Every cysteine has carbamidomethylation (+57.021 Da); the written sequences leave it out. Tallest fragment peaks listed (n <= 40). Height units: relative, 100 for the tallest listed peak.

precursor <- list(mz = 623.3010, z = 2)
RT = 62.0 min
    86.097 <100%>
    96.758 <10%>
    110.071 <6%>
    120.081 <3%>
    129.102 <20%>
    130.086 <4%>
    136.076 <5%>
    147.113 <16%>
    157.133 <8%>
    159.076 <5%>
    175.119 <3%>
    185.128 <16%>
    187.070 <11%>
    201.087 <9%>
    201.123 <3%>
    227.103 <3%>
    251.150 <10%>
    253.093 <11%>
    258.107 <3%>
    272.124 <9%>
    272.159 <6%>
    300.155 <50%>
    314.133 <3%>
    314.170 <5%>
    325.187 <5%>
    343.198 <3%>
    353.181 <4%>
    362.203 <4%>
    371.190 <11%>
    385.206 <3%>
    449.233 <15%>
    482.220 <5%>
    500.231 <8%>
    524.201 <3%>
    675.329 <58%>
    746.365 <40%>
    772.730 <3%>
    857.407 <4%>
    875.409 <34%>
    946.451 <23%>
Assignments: 86.097 (imm L/I), 129.102 (y1-H2O), 130.086 (y1-NH3), 147.113 (y1), 157.133 (LA-CO internal), 159.076 (a2), 185.128 (LA internal), 187.070 (b2), 201.087 (AE internal), 227.103 (PE internal), 272.124 (AEA internal), 272.159 (a3), 300.155 (b3), 314.133 (PES internal), 314.170 (LAE internal), 343.198 (a4), 353.181 (b4-H2O), 362.203 (y3), 371.190 (b4), 385.206 (LAEA internal), 449.233 (y4), 482.220 (b5-H2O), 500.231 (b5), 675.329 (y6), 746.365 (y7), 875.409 (y8), 946.451 (y9)
Best candidate: ADLAEAPESNTK [99%]
PTMs: none
Calculated monoisotopic mass: 1244.5885 Da
Precursor error: -0.8 ppm
Cleavages seen: 8 of 11
From protein: ATP synthase subunit gamma (TRIADDRAFT_63188, B3RI33)
Neutral mass: 1244.587 Da

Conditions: Sample organism: Trichoplax sp. H2. FASP digestion of pooled Trichoplax (10 or 30 animals), 0.8-3 ug peptide, nanoLC 75 cm C18 column with 460 min gradient, Q Exactive Plus. Sample details: material: whole animals. Proteins were cut into peptides with trypsin. Fragmentation: HCD.